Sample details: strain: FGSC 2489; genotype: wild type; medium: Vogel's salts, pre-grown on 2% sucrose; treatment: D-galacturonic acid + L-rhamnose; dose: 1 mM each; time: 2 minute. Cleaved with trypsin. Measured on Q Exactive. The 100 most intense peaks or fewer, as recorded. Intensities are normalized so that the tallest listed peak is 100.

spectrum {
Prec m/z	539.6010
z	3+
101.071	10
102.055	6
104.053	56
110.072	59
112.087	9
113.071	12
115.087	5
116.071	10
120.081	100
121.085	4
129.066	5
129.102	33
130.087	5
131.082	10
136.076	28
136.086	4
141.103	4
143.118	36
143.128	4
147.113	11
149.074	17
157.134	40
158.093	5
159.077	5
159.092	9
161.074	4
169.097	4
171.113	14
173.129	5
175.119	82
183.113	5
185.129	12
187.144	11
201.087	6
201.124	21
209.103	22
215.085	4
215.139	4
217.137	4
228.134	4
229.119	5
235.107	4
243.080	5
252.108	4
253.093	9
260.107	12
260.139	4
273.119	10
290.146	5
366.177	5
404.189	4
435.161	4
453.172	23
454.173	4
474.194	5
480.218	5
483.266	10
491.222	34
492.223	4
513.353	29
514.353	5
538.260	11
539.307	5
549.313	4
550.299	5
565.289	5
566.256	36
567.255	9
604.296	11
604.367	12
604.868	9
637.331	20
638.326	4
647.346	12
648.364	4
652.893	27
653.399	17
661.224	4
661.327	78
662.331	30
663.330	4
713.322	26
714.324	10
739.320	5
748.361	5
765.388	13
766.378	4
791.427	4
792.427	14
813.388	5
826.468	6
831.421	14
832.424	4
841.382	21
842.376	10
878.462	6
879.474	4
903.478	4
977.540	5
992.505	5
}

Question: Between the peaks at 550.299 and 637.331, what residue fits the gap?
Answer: With a residue mass of 87.032, serine (S) matches the gap of 87.032.

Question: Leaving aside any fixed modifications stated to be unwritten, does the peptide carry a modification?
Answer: No reportable modification.

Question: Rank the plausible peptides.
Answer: MQIDHNIQSFLDR (near certain, 99%)

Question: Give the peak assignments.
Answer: 101.07 (imm Q) | 104.05 (imm M) | 110.07 (imm H) | 112.09 (imm R-NH3) | 120.08 (imm F) | 121.09 (imm F 13C) | 158.09 (y1-NH3) | 175.12 (y1) | 243.08 (b2-NH3) | 260.11 (b2) | 273.12 (y2-NH3) | 290.15 (y2) | 366.18 (IDH internal) | 480.22 (IDHN internal) | 550.30 (y4) | 565.29 (y9++) | 637.33 (y5) | 713.32 (b12-NH3++) | 739.32 (b6) | 748.36 (y6-NH3) | 765.39 (y6)